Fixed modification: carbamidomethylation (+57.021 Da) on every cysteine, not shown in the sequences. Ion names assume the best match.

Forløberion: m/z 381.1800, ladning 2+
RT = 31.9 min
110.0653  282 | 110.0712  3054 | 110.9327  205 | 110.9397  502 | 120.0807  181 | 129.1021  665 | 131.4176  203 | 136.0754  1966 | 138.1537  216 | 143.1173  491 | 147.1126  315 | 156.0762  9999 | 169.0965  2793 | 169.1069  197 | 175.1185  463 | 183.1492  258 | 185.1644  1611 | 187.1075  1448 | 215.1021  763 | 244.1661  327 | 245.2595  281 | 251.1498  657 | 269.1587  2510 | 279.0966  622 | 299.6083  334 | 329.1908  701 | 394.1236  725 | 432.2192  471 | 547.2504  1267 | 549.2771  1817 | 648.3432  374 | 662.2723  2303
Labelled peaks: 110.0712 = imm. H, 136.0754 = imm. Y, 156.0762 = y1, 187.1075 = a2, 215.1021 = b2, 251.1498 = y2-18, 269.1587 = y2, 279.0966 = int(DY), 394.1236 = int(DDY), 432.2192 = y3, 547.2504 = y4, 662.2723 = y5
Likeliest peptide: VDDYLH, probability 90%
Molecular formula: C34H48N8O12; Precursor mass error: +8.2 ppm; Cleavages seen: 5 of 5; Neutral mass: 760.345 Da; Residues whose order the peaks leave open: none

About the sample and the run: The sample analysed here came from Homo sapiens. The spectra were recorded with HCD fragmentation.